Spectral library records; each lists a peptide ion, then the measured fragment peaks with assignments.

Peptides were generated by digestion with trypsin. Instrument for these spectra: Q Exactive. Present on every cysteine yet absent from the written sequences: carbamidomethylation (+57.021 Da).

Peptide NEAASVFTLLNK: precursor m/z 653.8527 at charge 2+
-----
90.636 ... 4.5%
102.055 ... 15.0% "imm. E"
120.081 ... 7.9% "imm. F"
129.102 ... 15.4% "y1-H2O"
136.076 ... 5.1%
147.112 ... 5.9% "y1"
181.060 ... 5.7%
185.055 ... 5.3%
199.071 ... 17.5%
199.180 ... 4.7%
205.096 ... 4.8%
216.097 ... 44.4% "a2"
226.082 ... 26.3% "b2-H2O"
244.092 ... 100.0% "b2"
261.156 ... 22.6% "y2"
298.102 ... 6.5% "b3-NH3"
315.128 ... 48.5% "b3"
374.240 ... 8.6% "y3"
386.163 ... 5.9% "b4"
455.189 ... 5.0% "b5-H2O"
487.321 ... 5.2% "y4"
588.371 ... 6.6% "y5"
735.437 ... 28.2% "y6"
904.519 ... 6.8% "y8-NH3"
921.535 ... 21.9% "y8"
992.582 ... 20.5% "y9"
993.579 ... 22.9% "y9 isotope"
1063.612 ... 26.1% "y10"
-----
How sure: very strong, 99%

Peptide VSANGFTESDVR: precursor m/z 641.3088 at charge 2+
-----
158.093 ... 13.3% "y1-NH3"
159.113 ... 16.8% "a2"
169.097 ... 30.1% "b2-H2O"
175.119 ... 58.1% "y1"
187.108 ... 24.3% "b2"
203.065 ... 13.7% "int SD"
240.136 ... 17.8% "b3-H2O"
274.188 ... 100.0% "y2"
476.249 ... 24.9% "y4"
706.336 ... 69.4% "y6"
834.414 ... 49.5%
853.405 ... 27.8% "y7"
910.429 ... 67.3% "y8"
1024.484 ... 25.1%
-----
How sure: very strong, 99%

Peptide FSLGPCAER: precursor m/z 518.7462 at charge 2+
-----
72.081 ... 4.9%
86.097 ... 32.7% "imm. L/I"
120.081 ... 28.4% "imm. F"
136.075 ... 11.9%
173.128 ... 5.1%
175.118 ... 6.2% "y1"
201.123 ... 2.4%
207.112 ... 10.0% "a2"
235.107 ... 9.2% "b2"
249.159 ... 4.4%
316.644 ... 7.1% "y5++"
388.532 ... 4.7%
403.571 ... 2.4%
405.201 ... 4.8%
422.241 ... 9.7%
433.216 ... 9.2%
433.552 ... 5.7%
442.906 ... 6.7%
459.245 ... 5.9%
460.711 ... 3.9%
461.577 ... 100.0%
461.911 ... 79.5%
462.247 ... 38.8%
466.263 ... 5.0%
475.746 ... 5.1%
476.249 ... 11.7%
476.585 ... 10.3%
476.912 ... 4.1%
479.783 ... 3.5%
483.256 ... 6.3%
490.249 ... 3.8%
490.753 ... 5.0%
496.257 ... 4.8%
496.755 ... 5.3%
503.258 ... 2.3%
510.768 ... 4.3%
511.578 ... 5.5%
512.250 ... 4.0%
513.261 ... 4.9%
533.771 ... 4.3%
555.775 ... 10.6%
563.792 ... 4.5%
564.286 ... 4.9%
565.780 ... 6.5%
566.773 ... 4.0%
581.285 ... 2.3%
585.784 ... 7.4%
593.817 ... 4.2%
602.304 ... 16.4%
632.279 ... 10.8% "y5"
649.313 ... 2.4%
665.355 ... 4.0%
672.831 ... 5.5%
680.354 ... 5.3%
683.333 ... 8.2%
683.674 ... 7.7%
684.002 ... 4.9%
689.303 ... 18.9% "y6"
691.863 ... 8.1%
695.870 ... 27.5%
761.375 ... 5.2%
777.863 ... 3.9%
802.385 ... 5.0% "y7"
889.415 ... 5.0% "y8"
-----
How sure: very strong, 99%

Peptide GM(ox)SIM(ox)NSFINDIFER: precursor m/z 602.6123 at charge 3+
-----
158.093 ... 4.3% "y1-NH3"
175.119 ... 40.3% "y1"
188.038 ... 18.1%
201.124 ... 12.2% "int SI"
202.082 ... 3.1% "int NS"
205.065 ... 13.0% "b2"
207.114 ... 5.8%
227.175 ... 3.4%
228.135 ... 4.2% "int IN"
230.078 ... 14.8% "int ND"
233.165 ... 5.9%
262.087 ... 7.4% "int M(ox)N"
274.085 ... 6.4% "b3-H2O"
277.118 ... 7.1% "int FE"
287.135 ... 6.3% "y2-NH3"
292.097 ... 5.2% "b3"
304.162 ... 6.0% "y2"
343.163 ... 15.1% "int IND"
349.117 ... 6.2% "int M(ox)NS"
368.143 ... 3.9%
387.174 ... 5.7% "b4-H2O"
405.185 ... 4.4% "b4"
434.201 ... 5.2% "y3-NH3"
451.232 ... 60.5% "y3"
552.213 ... 4.4% "b5"
564.316 ... 59.4% "y4"
679.342 ... 38.0% "y5"
736.276 ... 7.3%
753.291 ... 12.8% "b7"
776.356 ... 12.9% "y6-NH3"
793.386 ... 100.0% "y6"
906.470 ... 44.5% "y7"
1053.530 ... 14.3% "y8"
-----
How sure: very strong, 99%